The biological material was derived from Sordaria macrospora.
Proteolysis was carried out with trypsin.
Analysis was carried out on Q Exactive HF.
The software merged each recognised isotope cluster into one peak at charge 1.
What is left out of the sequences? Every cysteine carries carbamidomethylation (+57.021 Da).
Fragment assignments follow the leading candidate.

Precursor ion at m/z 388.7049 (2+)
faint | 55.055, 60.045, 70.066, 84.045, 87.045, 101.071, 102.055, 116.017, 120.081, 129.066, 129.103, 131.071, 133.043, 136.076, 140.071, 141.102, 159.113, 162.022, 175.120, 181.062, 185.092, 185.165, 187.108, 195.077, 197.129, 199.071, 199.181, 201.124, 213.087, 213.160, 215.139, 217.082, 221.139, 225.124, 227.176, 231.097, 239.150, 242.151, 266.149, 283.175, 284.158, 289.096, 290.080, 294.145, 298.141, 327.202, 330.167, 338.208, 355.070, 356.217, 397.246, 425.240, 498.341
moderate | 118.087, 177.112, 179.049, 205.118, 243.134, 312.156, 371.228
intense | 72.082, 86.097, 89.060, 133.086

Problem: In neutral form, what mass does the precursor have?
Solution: The m/z less the proton mass (1.00728), all multiplied by 2, is 775.395 Da.

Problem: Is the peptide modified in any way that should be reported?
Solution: The answer is no.

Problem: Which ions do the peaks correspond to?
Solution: 118.087 is y1, 205.118 is y2, 231.097 is b2, 330.167 is b3, 187.108 is y2-H2O, 213.087 is b2-H2O, 312.156 is b3-H2O, 425.240 is b4-H2O, 102.055 is a1, 60.045 is immonium S, 72.082 is immonium V, 84.045 is immonium E-H2O, 86.097 is immonium L/I

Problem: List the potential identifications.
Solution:
1) ETVLESV: very likely

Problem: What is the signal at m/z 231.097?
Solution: Peak m/z 231.097 -> b2: the first 2 residues (ET), charge 1+.